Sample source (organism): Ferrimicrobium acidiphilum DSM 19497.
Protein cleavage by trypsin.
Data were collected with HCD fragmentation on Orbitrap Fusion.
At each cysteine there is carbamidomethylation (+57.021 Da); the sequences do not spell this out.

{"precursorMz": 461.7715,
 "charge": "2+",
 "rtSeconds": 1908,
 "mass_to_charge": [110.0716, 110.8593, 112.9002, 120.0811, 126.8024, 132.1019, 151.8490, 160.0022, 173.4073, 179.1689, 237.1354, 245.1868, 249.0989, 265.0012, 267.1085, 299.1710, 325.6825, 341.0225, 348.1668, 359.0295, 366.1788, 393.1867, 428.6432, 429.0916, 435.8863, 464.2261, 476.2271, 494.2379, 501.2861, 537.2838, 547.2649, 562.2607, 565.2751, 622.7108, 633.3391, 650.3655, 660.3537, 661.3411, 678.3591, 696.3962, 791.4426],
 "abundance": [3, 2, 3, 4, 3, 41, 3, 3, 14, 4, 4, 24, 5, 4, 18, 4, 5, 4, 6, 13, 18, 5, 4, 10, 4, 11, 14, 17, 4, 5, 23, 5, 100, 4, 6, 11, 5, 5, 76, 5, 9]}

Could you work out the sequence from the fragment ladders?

Precursor m/z = 461.7715, charge = 2+, neutral mass = 921.528 Da.

b fragments, read from the N-terminus, starting with one proton (1.007):
b2 267.1085: +266.1012 = a gap, perhaps E + H
b3 366.1788: +99.0703 = V
b4 494.2379: +128.0591 = Q
b5 565.2751: +71.0372 = A
b6 678.3591: +113.0840 = L/I
b7 791.4426: +113.0835 = L/I
Subtract the last b ion from the whole peptide (MH+, less water): 113.08 = L/I

Together the steps give [266.1012 Da]VQALLL, with each open stretch written as its mass. L = Leu or Ile.

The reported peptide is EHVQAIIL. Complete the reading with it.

Gap 266.1012 -> EH (266.102)
Whole peptide: calculated 921.528 Da, measured 921.528.

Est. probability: 0.99
Peak labels: 110.0716 (immonium H) | 132.1019 (y1) | 237.1354 (internal HV) | 245.1868 (y2) | 249.0989 (b2-H2O) | 267.1085 (b2) | 299.1710 (internal VQA) | 348.1668 (b3-H2O) | 366.1788 (b3) | 476.2271 (b4-H2O) | 494.2379 (b4) | 537.2838 (a5) | 547.2649 (b5-H2O) | 565.2751 (b5) | 650.3655 (a6) | 660.3537 (b6-H2O) | 678.3591 (b6) | 791.4426 (b7)